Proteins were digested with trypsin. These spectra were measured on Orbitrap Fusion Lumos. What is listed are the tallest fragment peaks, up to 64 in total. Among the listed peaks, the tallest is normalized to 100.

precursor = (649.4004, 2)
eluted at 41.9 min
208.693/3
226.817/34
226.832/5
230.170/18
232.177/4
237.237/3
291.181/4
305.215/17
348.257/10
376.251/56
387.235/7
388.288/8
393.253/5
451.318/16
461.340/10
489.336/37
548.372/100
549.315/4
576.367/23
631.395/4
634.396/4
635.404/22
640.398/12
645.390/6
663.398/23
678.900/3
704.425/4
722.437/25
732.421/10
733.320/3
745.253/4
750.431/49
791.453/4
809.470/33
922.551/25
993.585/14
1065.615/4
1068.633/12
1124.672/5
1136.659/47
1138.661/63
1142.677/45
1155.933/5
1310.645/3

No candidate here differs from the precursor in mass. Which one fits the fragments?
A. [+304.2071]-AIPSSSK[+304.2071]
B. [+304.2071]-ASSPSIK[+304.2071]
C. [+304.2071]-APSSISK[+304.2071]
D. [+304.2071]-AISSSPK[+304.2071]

D

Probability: 99%
Fragment matches:
- 548.372: y2
- 376.251: b1
- 750.431: b5
- 489.336: b2
- 809.470: y5
- 722.437: y4
- 922.551: y6
- 576.367: b3
- 663.398: b4
- 635.404: y3
- 305.215: intact tag
- 451.318: y1
- 640.398: precursor-H2O^2
- 732.421: b5-H2O
- 348.257: a1
- 461.340: a2
- 645.390: b4-H2O
- 791.453: y5-H2O
- 704.425: y4-H2O